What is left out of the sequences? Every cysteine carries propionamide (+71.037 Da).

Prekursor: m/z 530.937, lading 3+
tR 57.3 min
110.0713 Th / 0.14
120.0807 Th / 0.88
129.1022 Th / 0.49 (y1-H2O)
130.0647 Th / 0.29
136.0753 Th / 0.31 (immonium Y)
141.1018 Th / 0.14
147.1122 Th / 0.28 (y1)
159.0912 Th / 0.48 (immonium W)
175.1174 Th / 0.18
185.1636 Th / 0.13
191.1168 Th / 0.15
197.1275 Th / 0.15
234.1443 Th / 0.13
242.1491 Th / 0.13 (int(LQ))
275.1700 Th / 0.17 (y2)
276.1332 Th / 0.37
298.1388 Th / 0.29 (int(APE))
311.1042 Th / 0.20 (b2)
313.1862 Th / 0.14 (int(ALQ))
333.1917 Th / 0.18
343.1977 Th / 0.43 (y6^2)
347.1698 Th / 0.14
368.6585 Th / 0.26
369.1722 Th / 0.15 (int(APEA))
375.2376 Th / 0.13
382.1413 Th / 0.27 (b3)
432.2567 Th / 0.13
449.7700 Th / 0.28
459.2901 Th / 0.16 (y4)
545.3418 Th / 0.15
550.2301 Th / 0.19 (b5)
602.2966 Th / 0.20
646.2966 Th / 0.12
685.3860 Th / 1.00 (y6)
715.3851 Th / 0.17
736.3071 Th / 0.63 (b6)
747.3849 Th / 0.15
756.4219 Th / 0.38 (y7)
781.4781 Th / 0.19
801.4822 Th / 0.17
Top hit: M[+15.9949]YAPAWVAPEALQK (99%)
Elemental formula: C74H111N17O20S; Bond coverage: 9 of 13; Protein match: Scaffold protein ILK (ILK, Q3SWY2); Location: 350-363; Measured neutral mass: 1589.789 Da

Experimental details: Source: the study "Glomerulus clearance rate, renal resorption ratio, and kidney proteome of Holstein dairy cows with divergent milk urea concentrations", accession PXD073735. The sample derives from Bos taurus. The study asks why Holstein dairy cows with high milk urea concentrations have lower renal clearance of urea, uric acid and creatinine. It compares renal clearance and the kidney cortex and medulla proteome of 9 high-milk-urea cows with 9 low-milk-urea cows kept on the same diet. Experimental condition: strain: German Holstein; material: kidney cortex and medulla; medium: total mixed ration, 15% crude protein. The digesting enzyme was trypsin. Analysis was carried out on Q Exactive HF.